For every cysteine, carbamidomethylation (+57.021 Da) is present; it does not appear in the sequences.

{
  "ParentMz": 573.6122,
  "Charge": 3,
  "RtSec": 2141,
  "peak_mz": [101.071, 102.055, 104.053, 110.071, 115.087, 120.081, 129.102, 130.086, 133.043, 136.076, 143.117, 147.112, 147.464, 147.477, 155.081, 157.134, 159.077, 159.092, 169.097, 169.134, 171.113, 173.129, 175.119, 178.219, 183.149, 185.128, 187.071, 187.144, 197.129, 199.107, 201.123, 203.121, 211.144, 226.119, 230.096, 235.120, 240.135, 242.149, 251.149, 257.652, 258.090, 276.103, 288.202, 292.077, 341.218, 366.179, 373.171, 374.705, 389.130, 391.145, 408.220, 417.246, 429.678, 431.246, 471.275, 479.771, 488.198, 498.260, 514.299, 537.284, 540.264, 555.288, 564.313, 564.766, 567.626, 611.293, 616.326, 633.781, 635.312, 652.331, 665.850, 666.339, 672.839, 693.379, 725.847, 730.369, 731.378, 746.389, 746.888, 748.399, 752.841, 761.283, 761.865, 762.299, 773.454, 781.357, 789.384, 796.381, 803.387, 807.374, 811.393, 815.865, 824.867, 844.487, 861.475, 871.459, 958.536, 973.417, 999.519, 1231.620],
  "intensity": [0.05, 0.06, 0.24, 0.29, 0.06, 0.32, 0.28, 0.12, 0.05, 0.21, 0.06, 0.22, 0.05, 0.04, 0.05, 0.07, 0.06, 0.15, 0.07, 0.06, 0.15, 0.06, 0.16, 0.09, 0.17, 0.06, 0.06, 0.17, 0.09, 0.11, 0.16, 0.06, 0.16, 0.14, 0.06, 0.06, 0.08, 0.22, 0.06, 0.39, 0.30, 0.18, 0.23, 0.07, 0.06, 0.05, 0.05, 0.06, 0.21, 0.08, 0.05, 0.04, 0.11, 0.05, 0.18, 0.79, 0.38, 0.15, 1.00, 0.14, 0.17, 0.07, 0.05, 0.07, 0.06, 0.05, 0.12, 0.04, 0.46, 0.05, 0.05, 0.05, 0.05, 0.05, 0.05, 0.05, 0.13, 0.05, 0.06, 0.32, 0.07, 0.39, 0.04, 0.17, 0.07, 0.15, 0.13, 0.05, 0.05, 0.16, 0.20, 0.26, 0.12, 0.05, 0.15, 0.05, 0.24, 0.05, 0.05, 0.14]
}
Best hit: PCMVSADPLLHSYTK
Reliability: almost certain, 99%
Lower-ranked matches: nothing close
Modified residues: only the fixed ones
Elemental formula: C75H119N19O23S2
Monoisotopic mass: 1717.8168 Da
Precursor mass error: -1.2 ppm
Matched intensity: 48%
Bond coverage: 11 of 14
Observed mass: 1717.815 Da
Cleavage: one end was not made by the enzyme
Fragment annotation: y1 (147.112), y4 (498.260), y5 (635.312), y6 (748.399), y6++ (374.705), y7 (861.475), y7++ (431.246), y8 (958.536), y8++ (479.771), y9++ (537.284), y11 (1231.620), y11++ (616.326), y12++ (665.850), y13++ (731.378), y14++ (811.393), b2 (258.090), b3 (389.130), b4 (488.198), b7 (761.283), b11++ (611.293), y1-H2O (129.102), y1-NH3 (130.086), a2 (230.096), int SA (159.077), int PL-CO (183.149), int AD (187.071), int PL (211.144), int LH (251.149), int CM (292.077), int VSAD (373.171), int CMV (391.145), imm M (104.053), imm H (110.071), imm C(cam) (133.043), imm Y (136.076), b7 isotope (762.299)

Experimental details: Recorded for this sample: run type: standard; material: synthetic tryptic peptide pool. Instrument: Orbitrap Fusion ETD, HCD. Source: synthetic peptides.